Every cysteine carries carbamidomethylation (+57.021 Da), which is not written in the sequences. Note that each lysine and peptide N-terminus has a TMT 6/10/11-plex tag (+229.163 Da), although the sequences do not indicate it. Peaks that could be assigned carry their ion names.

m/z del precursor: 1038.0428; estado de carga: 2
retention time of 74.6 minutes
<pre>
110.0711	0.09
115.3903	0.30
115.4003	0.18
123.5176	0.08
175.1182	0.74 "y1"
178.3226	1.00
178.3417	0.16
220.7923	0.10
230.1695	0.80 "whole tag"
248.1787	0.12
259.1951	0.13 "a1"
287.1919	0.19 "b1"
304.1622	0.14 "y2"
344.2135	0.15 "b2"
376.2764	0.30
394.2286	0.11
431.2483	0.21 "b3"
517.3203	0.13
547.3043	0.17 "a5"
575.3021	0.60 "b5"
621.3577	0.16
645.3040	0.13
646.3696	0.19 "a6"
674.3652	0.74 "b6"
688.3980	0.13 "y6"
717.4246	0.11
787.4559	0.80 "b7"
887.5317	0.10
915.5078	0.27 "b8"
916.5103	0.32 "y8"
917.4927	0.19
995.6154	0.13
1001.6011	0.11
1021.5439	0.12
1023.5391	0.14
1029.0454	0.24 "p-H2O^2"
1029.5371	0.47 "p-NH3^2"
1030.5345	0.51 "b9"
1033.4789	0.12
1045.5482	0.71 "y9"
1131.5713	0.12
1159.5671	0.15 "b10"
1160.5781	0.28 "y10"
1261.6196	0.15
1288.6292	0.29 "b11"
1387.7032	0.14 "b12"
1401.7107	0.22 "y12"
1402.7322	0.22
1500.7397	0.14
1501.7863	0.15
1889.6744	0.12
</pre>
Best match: GGSGSVLQDEEVLASLER
P(correct): 0.99
Modified residues: only the fixed ones | Formula: C84[13C]4H148N23[15N]O33 | Monoisotopic mass: 2074.0745 Da | Mass error: -1.7 ppm | Bond coverage: 13 of 17

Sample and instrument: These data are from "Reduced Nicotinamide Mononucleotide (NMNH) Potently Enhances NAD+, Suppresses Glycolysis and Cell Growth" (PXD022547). The sample analysed here came from Homo sapiens. Sample details: material: cultured cells. The protease here was trypsin. Tandem mass spectra were obtained on Orbitrap Fusion Lumos by means of HCD fragmentation.